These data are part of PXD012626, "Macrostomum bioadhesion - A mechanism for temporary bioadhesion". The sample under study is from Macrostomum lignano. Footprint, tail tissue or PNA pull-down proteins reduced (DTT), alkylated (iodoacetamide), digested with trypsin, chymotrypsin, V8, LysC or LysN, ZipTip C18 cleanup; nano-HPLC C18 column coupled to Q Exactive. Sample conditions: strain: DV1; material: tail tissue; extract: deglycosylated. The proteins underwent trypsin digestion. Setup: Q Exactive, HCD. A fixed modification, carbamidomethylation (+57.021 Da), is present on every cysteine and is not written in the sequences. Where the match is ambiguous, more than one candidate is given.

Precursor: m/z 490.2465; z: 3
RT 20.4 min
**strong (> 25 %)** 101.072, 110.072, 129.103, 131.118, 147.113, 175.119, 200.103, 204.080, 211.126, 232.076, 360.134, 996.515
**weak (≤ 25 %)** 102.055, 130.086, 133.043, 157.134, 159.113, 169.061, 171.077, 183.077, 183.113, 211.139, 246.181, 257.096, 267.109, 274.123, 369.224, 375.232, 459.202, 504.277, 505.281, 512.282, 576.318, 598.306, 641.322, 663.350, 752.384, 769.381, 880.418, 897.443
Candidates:
#1 ICAQVQQEHEVK (99%)
Theoretical neutral mass: 1467.7140 Da; Precursor error: +2.5 ppm
Fragment matches: y1 147.113, y2 246.181, y4 512.282, y5 641.322, y6 769.381, y7 897.443, y8 996.515, y10^2+ 598.306, b2 274.123, y1-H2O 129.103, y1-NH3 130.086, y7-NH3 880.418, internal-CAQ 360.134, internal-CAQV 459.202, imm. Q 101.072, imm. E 102.055, imm. H 110.072, imm. C(cam) 133.043